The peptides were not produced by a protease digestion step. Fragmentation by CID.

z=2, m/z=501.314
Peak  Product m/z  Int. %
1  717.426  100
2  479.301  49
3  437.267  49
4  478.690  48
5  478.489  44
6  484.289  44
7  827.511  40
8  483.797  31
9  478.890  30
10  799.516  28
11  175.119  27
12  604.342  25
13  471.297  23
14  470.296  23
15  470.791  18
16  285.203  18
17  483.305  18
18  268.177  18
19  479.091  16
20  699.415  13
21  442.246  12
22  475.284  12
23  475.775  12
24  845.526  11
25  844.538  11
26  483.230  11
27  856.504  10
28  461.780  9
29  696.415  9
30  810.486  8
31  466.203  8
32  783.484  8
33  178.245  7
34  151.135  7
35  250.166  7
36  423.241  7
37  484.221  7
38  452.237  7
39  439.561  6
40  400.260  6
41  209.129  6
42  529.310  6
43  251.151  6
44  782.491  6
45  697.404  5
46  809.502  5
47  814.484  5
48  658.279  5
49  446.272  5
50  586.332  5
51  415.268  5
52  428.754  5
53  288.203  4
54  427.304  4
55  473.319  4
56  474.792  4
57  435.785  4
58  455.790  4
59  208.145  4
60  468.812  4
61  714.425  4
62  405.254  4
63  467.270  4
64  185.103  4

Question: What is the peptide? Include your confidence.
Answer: KRLGTGTLR (confident)

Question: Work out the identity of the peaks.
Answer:
| m/z | ion |
|---|---|
| 717.426 | y7+ |
| 437.267 | y8++ |
| 827.511 | b8+ |
| 799.516 | a8+ |
| 175.119 | y1+ |
| 604.342 | y6+ |
| 285.203 | b2+ |
| 268.177 | b2-NH3+ |
| 699.415 | y7-H2O+ |
| 856.504 | y8-NH3+ |
| 696.415 | b7-H2O+ |
| 810.486 | b8-NH3+ |
| 529.310 | y5-H2O+ |
| 697.404 | b7-NH3+ |
| 809.502 | b8-H2O+ |
| 446.272 | y4+ |
| 586.332 | y6-H2O+ |
| 428.754 | y8-NH3++ |
| 288.203 | y2+ |
| 714.425 | b7+ |
| 405.254 | b8-H2O++ |

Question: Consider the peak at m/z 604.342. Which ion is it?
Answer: The signal at m/z 604.342 corresponds to y6+, namely the last 6 residues (GTGTLR), charge 1+.

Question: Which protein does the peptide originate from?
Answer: Protein mono-ADP-ribosyltransferase TIPARP (TIPARP, Q7Z3E1), residues 46 to 54.

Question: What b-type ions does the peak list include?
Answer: b2, b7 and b8.